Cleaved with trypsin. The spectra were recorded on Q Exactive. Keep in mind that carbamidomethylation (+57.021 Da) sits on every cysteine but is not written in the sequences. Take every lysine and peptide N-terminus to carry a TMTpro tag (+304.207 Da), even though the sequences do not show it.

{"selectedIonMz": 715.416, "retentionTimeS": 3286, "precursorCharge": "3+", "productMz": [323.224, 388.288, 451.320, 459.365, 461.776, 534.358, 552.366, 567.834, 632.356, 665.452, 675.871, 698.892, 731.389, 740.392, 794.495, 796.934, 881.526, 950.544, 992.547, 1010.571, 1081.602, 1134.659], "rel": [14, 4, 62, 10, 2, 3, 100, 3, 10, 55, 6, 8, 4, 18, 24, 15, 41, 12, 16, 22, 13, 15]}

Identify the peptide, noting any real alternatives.
RSMGLTLAESELTK (prob. 99%)

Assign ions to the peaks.
552.366 y2 | 451.320 y1 | 665.452 y3 | 881.526 y5 | 794.495 y4 | 1010.571 y6 | 740.392 b11++ | 1134.659 b8 | 796.934 b12++ | 1081.602 y7 | 950.544 b6 | 632.356 b9++ | 675.871 b10++ | 731.389 b11-H2O++ | 567.834 b8++ | 534.358 y2-H2O